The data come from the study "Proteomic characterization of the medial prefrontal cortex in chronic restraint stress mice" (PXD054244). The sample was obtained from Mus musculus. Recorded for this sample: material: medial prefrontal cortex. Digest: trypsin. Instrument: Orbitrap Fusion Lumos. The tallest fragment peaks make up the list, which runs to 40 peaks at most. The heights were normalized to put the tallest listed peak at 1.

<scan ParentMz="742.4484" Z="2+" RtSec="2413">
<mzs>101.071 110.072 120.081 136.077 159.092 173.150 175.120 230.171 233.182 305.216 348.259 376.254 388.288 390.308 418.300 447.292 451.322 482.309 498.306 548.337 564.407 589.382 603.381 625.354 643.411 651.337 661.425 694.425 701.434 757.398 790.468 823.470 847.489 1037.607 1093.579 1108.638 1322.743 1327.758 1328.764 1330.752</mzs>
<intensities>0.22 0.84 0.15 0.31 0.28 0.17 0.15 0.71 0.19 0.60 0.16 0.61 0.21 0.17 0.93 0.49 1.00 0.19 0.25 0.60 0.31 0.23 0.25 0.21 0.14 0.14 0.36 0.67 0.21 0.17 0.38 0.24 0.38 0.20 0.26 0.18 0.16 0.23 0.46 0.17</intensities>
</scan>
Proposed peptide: (+304.21)-AATLEGWK(+304.21) (near certain)
Molecular formula: C56[13C]14H112N12[15N]4O18 | Calculated mass: 1482.8692 Da | Error: +8.8 ppm | Explained intensity: 46% | Cleavages seen: 7 of 7 | Protein: Nuclear pore complex protein Nup107 (Nup107, Q8BH74) | Measured neutral mass: 1482.882 Da | Order taken from the database: none
Peak annotations:
m/z 159.092: imm(W)
m/z 305.216: cleaved tag
m/z 348.259: a1
m/z 376.254: b1
m/z 447.292: b2
m/z 451.322: y1
m/z 548.337: b3
m/z 643.411: b4-H2O
m/z 661.425: b4
m/z 694.425: y3
m/z 790.468: b5
m/z 823.470: y4
m/z 847.489: b6
m/z 1037.607: y6
m/z 1108.638: y7